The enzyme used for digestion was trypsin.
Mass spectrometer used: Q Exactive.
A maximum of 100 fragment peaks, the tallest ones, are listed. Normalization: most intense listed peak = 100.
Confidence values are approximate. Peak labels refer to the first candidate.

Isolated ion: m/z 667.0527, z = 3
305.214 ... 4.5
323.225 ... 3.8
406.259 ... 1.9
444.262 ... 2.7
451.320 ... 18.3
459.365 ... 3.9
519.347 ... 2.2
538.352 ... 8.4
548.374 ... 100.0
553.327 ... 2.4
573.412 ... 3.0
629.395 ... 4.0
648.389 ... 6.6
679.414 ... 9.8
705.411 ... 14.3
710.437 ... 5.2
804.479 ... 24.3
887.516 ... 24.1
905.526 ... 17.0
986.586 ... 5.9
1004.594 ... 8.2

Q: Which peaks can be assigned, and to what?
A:
451.320,y(1) +K(+304.21)
548.374,y(2) +P
679.414,y(3) +M
406.259,b(1) +(+304.21)-T
519.347,b(2) +I
648.389,b(3) +E
705.411,b(4) +G
804.479,b(5) +V
905.526,b(6) +T
1004.594,b(7) +V
887.516,b(6)-18
986.586,b(7)-18
305.214,whole tag

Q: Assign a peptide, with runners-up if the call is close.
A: (+304.21)-TIEGVTVTSQMPK(+304.21) - 99%

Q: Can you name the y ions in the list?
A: y1, y2 and y3.